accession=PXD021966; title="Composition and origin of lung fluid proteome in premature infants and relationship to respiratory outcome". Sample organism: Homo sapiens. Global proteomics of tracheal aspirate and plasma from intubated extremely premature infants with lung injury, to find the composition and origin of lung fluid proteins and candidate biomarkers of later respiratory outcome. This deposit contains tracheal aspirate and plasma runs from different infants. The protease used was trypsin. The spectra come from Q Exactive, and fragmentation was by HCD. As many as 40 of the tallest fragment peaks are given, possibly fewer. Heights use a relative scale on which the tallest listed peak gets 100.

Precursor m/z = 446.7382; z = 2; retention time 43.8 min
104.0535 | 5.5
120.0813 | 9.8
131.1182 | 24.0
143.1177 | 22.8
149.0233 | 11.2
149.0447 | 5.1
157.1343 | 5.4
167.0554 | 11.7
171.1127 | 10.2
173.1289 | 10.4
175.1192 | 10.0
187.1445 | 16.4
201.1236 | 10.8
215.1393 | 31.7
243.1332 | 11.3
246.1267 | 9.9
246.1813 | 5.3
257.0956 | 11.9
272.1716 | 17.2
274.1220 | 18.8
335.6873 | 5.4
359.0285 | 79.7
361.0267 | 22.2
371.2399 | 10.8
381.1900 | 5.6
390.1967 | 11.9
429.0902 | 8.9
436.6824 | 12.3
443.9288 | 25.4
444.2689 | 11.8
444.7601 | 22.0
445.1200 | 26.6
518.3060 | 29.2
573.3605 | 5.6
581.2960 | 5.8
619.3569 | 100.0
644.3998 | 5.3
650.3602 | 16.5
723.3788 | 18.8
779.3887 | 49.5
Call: IC(+57.02)TFVPR (very high, 99%)
Elemental formula: C40H65N11O10S
Precursor error: -2.0 ppm
Matched intensity: 37%
Neutral mass: 891.462 Da
Peptide ends: one end was not made by the enzyme
Fragment assignments:
- y5, 619.3569
- y6, 779.3887
- y4, 518.3060
- b2, 274.1220
- y2, 272.1716
- y6(2+), 390.1967
- y3, 371.2399
- y1, 175.1192
- a2, 246.1267
- imm F, 120.0813
- y6-H2O(2+), 381.1900